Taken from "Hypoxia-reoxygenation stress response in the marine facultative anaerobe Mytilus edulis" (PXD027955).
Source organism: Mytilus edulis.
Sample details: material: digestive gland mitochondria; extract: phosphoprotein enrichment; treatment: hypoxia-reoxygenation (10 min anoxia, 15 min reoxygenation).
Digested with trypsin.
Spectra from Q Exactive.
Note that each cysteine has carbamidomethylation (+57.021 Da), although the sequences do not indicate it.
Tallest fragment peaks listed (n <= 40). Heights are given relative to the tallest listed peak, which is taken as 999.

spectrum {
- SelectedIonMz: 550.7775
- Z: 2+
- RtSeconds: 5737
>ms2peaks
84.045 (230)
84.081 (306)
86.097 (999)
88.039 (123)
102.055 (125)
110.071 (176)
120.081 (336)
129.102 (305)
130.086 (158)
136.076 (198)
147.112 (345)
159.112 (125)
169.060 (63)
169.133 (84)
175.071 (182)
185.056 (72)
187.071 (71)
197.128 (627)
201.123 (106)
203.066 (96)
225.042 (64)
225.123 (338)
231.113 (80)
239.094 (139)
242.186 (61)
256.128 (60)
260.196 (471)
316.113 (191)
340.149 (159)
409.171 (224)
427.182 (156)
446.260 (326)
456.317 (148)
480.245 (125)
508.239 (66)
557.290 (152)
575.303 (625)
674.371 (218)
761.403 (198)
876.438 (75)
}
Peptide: [Gln->pyro-Glu]-QLDSVEGELK, 99%
Chemical formula: C47H77N11O19
Calculated mass: 1099.5397 Da
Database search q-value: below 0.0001
Source protein: Oligomycin sensitivity conferral protein (MEDL_12134, A0A8S3QNZ0)
Residues whose order the peaks leave open: Q1-L2, G7-E8
Ion assignments:
86.097 immonium L/I
197.128 a2
575.303 y5
260.196 y2
147.112 y1
225.123 b2
446.260 y4
84.081 immonium K-NH3
129.102 y1-H2O
84.045 a1
409.171 b4-H2O
674.371 y6
761.403 y7
316.113 int. EGE
175.071 int. DS-CO
340.149 b3
130.086 y1-NH3
427.182 b4
557.290 y5-H2O
102.055 immonium E
88.039 immonium D
203.066 int. DS
876.438 y8
185.056 int. DS-H2O
187.071 int. EG
508.239 b5-H2O
169.060 int. EG-H2O
242.186 y2-H2O